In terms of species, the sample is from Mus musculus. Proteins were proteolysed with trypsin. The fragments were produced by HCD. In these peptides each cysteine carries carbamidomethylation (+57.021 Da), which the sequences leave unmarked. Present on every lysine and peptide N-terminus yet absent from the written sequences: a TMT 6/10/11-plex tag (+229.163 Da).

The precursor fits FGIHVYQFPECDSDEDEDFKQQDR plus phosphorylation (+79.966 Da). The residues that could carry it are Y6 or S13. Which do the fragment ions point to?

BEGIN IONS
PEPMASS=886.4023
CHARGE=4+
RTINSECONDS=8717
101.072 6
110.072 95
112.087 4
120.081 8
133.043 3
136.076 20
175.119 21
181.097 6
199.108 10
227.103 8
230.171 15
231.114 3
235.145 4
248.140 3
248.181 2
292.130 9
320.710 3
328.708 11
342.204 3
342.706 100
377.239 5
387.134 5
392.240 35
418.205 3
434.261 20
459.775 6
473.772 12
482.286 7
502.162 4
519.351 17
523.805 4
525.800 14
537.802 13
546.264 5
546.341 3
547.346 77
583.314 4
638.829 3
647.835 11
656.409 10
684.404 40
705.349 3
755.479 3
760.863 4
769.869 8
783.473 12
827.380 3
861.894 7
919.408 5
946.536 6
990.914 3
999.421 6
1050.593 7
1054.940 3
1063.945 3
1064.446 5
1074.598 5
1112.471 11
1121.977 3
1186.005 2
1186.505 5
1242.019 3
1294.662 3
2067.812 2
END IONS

b6++ at 473.772, b7++ at 537.802 and b6 at 946.536: consistent with S13, not with Y6. The peptide is FGIHVYQFPECDS[+79.9663]DEDEDFKQQDR, with the modification on S13.

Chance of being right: 99%
Annotated peaks: 342.706 is b4++ | 110.072 is H immonium | 547.346 is b3 | 684.404 is b4 | 392.240 is b5++ | 175.119 is y1 | 136.076 is Y immonium | 434.261 is b2 | 519.351 is a3 | 230.171 is intact tag | 525.800 is y6++ | 537.802 is b7++ | 783.473 is b5 | 473.772 is b6++ | 1112.471 is y16-H3PO4++ | 647.835 is y8++ | 656.409 is a4 | 199.108 is int(PE-CO) | 292.130 is int(YQ) | 227.103 is int(PE) | 120.081 is F immonium | 769.869 is y10++ | 1050.593 is y6 | 946.536 is b6 | 101.072 is Q immonium | 999.421 is y21+++ | 1064.446 is y15-H3PO4++ iso1 | 546.264 is y4 | 377.239 is b1 | 1074.598 is b7 | 919.408 is y13-H3PO4++ | 387.134 is int(PEC) | 1186.505 is y17-H3PO4++ iso1 | 760.863 is y10-H2O++ | 112.087 is R-NH3 immonium | 502.162 is int(PECD) | 583.314 is y7++ | 755.479 is a5 | 1063.945 is y15-H3PO4++ | 1294.662 is y8 | 705.349 is y9++ | 418.205 is y3 | 827.380 is y11++ | 638.829 is y8-H2O++ | 133.043 is C(cam) immonium | 1186.005 is y17-H3PO4++